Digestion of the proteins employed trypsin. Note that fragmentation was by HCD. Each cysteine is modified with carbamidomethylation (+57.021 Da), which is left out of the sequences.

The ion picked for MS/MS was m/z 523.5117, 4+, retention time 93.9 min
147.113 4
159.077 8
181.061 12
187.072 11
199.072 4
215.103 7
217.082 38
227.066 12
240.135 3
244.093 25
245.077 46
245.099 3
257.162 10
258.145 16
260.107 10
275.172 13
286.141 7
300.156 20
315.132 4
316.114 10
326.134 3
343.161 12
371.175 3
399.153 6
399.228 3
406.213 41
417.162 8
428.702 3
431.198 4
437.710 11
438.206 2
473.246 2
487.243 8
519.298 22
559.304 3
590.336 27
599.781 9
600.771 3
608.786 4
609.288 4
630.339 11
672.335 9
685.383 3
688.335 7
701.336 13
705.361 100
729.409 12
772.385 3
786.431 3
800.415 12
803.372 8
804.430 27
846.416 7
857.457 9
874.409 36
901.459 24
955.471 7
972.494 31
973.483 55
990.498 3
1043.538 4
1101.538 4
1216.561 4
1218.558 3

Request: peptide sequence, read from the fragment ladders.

Precursor (4+) at m/z 523.5117: neutral mass 2090.018 Da.

The y ions, taken from the C-terminus, build up from water plus a proton (19.018):
y1 147.113: +128.095 = K
y2 275.172: +128.059 = Q
y3 406.213: +131.041 = M
y4 519.298: +113.085 = L/I
y5 590.336: +71.038 = A
y6 705.361: +115.025 = D
y7 804.430: +99.069 = V
y(n) 990.498: +186.068 = a mass that would fit W, or A + D, or E + G
Beyond the last y ion, up to the whole peptide (MH+): 1100.53 = a stretch of undetermined residues

b ladder, read from the N-terminal end, beginning with a proton (1.007):
b2 245.077: +244.070 = a mass that would fit D + E, or M(+15.99) + P
b3 316.114: +71.037 = A
b4 417.162: +101.048 = T
b6 672.335: +255.173 = a mass that would fit R + V
b7 803.372: +131.037 = M
b8 874.409: +71.037 = A
b9 973.483: +99.074 = V
b10 1101.538: +128.055 = Q
b11 1216.561: +115.023 = D

b 1216.561 plus y 804.430 differs from the neutral mass plus two protons by 71.04 = A

Partial sequence: [244.070]AT[255.173]MAVQDAVDALMQK. L = Leu or Ile.

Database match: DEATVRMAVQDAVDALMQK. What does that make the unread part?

DE weighs 244.070, for the gap of 244.070.
VR weighs 255.170, for the gap of 255.173.
Peptide mass: 2090.014 Da (calculated).

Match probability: 0.99
Matched peaks: y6 at 705.361, b9 at 973.483, b2 at 245.077, y3 at 406.213, a2 at 217.082, b8 at 874.409, y7 at 804.430, y5 at 590.336, internal QD at 244.093, y4 at 519.298, internal DAL at 300.156, y2-17 at 258.145, y2 at 275.172, internal VQD at 343.161, b2-18 at 227.066, internal DA at 187.072, b8^2+ at 437.710, y2-18 at 257.162, internal MQ at 260.107, b3 at 316.114, b6 at 672.335, y8-18 at 857.457, b11-18^2+ at 599.781, internal DA-28 at 159.077, b9^2+ at 487.243, b4 at 417.162, b7 at 803.372, internal VD at 215.103, internal DAV at 286.141, a8 at 846.416, y6-17 at 688.335, b9-18 at 955.471, b4-18 at 399.153, y1 at 147.113, b11^2+ M+1 at 609.288, internal DALM at 431.198, b11 at 1216.561, internal QDA at 315.132, b11^2+ at 608.786, b10 at 1101.538, b8-18^2+ at 428.702, y9 at 990.498